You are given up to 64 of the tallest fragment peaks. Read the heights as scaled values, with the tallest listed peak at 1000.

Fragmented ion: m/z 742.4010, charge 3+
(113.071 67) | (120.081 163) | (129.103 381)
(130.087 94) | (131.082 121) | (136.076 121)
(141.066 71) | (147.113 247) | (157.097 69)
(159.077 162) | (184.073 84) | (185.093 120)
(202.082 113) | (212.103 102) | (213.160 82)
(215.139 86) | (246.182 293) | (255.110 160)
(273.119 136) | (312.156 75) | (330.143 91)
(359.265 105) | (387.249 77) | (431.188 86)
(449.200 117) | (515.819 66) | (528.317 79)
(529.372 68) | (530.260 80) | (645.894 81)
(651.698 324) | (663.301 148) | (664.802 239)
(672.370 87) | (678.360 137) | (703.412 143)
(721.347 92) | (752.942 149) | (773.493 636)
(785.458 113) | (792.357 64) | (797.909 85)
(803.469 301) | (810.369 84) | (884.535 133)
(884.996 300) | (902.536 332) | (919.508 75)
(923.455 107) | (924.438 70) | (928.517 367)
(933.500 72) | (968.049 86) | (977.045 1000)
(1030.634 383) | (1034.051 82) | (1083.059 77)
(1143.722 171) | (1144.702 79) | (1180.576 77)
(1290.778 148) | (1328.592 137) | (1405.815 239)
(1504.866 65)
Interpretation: ASNPSYTVDFIKEPFGLIVK
Chance of being right: 99%
Chemical formula: C105H161N23O30; Monoisotopic mass: 2224.1780 Da; Species: Danio rerio; Order taken from the database: A1-S2, P14-F15, G16-L17
Annotated peaks:
mz,ion
147.113,y1
246.182,y2
359.265,y3
529.372,y5
773.493,y7
387.249,y7^2
902.536,y8
1030.634,y9
515.819,y9^2
1143.722,y10
1290.778,y11
645.894,y11^2
1405.815,y12
703.412,y12^2
1504.866,y13
752.942,y13^2
803.469,y14^2
884.996,y15^2
928.517,y16^2
977.045,y17^2
651.698,y17^3
1034.051,y18^2
159.077,b2
273.119,b3
129.103,y1-H2O
130.087,y1-NH3
884.535,y8-H2O
919.508,y16-H2O^2
968.049,y17-H2O^2
141.066,b2-H2O
255.110,b3-H2O
131.082,a2
157.097,int(PS-CO)
184.073,int(SN-H2O)
185.093,int(PS)
202.082,int(SN)
212.103,int(NP)
213.160,int(IV)
449.200,int(PSYT)
528.317,int(PFGLI)
663.301,int(PSYTVD)
120.081,imm F
136.076,imm Y

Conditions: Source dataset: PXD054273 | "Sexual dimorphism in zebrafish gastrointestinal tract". The sample was obtained from Danio rerio. Sample conditions: material: gastrointestinal tract. Cleavage enzyme: trypsin. The measurements used Q Exactive HF as the mass spectrometer and HCD for fragmentation.